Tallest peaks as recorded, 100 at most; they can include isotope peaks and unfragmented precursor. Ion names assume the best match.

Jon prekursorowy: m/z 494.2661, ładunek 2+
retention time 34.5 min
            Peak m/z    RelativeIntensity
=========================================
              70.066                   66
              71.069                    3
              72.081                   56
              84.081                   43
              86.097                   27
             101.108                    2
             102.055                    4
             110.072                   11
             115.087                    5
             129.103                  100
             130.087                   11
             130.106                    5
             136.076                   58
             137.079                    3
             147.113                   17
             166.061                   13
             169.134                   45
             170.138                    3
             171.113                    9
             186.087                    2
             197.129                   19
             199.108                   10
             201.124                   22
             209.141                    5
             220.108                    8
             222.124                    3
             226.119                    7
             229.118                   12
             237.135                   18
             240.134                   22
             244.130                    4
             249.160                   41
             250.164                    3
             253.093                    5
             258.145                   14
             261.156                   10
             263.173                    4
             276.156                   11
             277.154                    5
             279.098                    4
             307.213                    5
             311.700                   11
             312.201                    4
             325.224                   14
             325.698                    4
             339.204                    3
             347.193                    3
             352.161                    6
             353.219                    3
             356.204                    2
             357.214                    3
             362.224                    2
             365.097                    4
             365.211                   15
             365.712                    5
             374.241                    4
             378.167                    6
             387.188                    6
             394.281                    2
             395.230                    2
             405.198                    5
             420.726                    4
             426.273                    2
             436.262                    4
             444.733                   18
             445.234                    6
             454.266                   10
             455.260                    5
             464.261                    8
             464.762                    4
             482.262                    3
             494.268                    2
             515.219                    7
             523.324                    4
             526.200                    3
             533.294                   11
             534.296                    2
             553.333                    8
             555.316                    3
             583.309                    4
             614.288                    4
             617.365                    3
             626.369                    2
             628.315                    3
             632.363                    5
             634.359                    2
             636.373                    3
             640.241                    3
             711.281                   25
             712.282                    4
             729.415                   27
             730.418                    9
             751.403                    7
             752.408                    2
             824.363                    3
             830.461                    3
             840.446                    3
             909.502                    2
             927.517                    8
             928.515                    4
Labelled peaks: 147.113 y1 | 261.156 y2 | 374.241 y3 | 636.373 y5 | 751.403 y6 | 444.733 y7++ | 237.135 b2 | 352.161 b3 | 614.288 b5 | 129.103 y1-H2O | 130.087 y1-NH3 | 244.130 y2-NH3 | 357.214 y3-NH3 | 209.141 a2 | 494.268 p++ | 378.167 internal DYV | 72.081 imm V | 84.081 imm K-NH3 | 86.097 imm L/I | 101.108 imm K | 110.072 imm H | 136.076 imm Y | 130.106 y1-H2O iso1 | 137.079 imm Y iso1 | 445.234 y7++ iso1 | 752.408 y6 iso1
Likeliest peptide: VHDYVLNK - very strong
Modified residues: none | Elemental formula: C45H70N12O13 | Matched intensity: 41% | Bonds covered: 6 of 7 | Protein's organism: Segatella baroniae | Neutral mass: 986.518 Da | Order not fixed by the main ion series: Y4-V5

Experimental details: The analysed material came from Segatella baroniae B14. Recorded for this sample: strain: B14; material: cells; medium: M2-B. Protease used: trypsin. Mass spectrometer Q Exactive HF, fragmentation HCD.